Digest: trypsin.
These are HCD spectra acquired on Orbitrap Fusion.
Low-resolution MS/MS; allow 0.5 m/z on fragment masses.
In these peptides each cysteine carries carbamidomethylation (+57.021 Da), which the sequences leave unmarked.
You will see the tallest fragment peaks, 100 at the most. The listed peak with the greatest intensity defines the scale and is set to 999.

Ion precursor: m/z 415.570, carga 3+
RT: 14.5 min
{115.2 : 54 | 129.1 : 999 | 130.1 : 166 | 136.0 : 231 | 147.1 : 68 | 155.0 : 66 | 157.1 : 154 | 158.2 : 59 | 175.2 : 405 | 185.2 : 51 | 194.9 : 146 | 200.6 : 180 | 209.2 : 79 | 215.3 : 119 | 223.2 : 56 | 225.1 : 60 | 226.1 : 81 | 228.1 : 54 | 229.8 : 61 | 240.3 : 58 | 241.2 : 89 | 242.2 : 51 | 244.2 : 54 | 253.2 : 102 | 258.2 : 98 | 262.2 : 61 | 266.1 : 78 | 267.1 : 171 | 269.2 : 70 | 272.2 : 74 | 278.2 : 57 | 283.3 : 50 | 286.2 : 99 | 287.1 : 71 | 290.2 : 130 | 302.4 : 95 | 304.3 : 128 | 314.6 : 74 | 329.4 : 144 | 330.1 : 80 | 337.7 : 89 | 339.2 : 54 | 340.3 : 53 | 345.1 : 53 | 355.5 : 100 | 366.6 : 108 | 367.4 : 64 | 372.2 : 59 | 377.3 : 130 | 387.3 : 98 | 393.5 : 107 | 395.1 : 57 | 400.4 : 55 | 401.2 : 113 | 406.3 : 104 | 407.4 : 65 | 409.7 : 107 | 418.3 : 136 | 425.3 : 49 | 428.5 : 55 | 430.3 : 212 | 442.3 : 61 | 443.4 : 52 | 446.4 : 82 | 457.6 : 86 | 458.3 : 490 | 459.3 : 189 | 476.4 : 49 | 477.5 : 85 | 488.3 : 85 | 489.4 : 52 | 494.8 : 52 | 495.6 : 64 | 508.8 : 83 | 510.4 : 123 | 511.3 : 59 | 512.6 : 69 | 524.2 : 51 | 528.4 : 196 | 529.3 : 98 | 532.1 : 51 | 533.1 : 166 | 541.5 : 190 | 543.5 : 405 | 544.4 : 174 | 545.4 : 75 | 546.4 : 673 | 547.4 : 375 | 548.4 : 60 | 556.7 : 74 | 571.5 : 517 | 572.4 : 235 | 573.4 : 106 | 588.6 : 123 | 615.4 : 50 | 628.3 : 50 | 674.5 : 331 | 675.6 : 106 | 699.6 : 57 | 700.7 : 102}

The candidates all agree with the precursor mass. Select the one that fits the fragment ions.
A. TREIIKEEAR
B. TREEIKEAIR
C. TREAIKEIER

Answer: C
Match counts for b and y ions: 6 for A, 9 for B and 15 for C.

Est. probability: 99%
Ion assignments: y1 = 175.2, y2 = 304.3, y4 = 546.4, y5 = 674.5, y5++ = 337.7, b2 = 258.2, b3 = 387.3, b4 = 458.3, b5 = 571.5, b6 = 699.6, y4-H2O = 528.4, b2-NH3 = 241.2, b5++ or y2-H2O = 286.2, prec-H2O+++ = 409.7, b4 isotope = 459.3, y5 isotope = 675.6